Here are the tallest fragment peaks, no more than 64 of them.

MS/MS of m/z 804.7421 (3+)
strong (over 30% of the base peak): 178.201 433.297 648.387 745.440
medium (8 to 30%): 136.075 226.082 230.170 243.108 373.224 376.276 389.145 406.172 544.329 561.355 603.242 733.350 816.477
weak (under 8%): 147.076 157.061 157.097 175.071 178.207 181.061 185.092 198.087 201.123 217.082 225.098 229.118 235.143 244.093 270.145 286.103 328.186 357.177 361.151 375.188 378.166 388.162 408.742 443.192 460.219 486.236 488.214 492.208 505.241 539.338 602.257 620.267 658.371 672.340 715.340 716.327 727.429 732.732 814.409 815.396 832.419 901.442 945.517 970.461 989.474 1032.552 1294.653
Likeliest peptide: QNYVDLVSSLSSSSEAPSQGK[+229.1629]
Confidence: almost certain
Alternatives: n/a
Formula: C99[13C]4H167N26[15N]O39; Calculated mass: 2411.2019 Da; Protein's organism: Mus musculus
Annotated peaks:
745.440 → y5
433.297 → y2
648.387 → y4
561.355 → y3
816.477 → y6
733.350 → b6
230.170 → cleaved tag
376.276 → y1
603.242 → b5-NH3
389.145 → b3-NH3
243.108 → b2
406.172 → b3
373.224 → y5^2+
136.075 → immonium Y
226.082 → b2-NH3
544.329 → y3-NH3
716.327 → b6-NH3
602.257 → b5-H2O
715.340 → b6-H2O
488.214 → b4-NH3
328.186 → int. VDL
1032.552 → y8
832.419 → b7
727.429 → y5-H2O
815.396 → b7-NH3
620.267 → b5
229.118 → int. DL
157.061 → int. SS-H2O
225.098 → b2-H2O
378.166 → int. YVD
945.517 → y7
175.071 → int. SS
157.097 → int. PS-CO
201.123 → int. SL
814.409 → b7-H2O
901.442 → b8-H2O
375.188 → int. SSLS
492.208 → int. NYVD
185.092 → int. PS
505.241 → b4
217.082 → int. SE
388.162 → b3-H2O
147.076 → int. SS-CO
408.742 → y6^2+

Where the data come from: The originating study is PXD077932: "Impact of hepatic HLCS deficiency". The biological source of the sample is Mus musculus. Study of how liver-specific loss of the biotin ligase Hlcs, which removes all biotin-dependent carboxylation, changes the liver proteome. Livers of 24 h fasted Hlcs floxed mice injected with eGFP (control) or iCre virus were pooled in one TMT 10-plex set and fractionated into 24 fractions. The protein sample was treated with trypsin for digestion. Tandem mass spectra were obtained on Orbitrap Fusion Lumos by means of HCD fragmentation.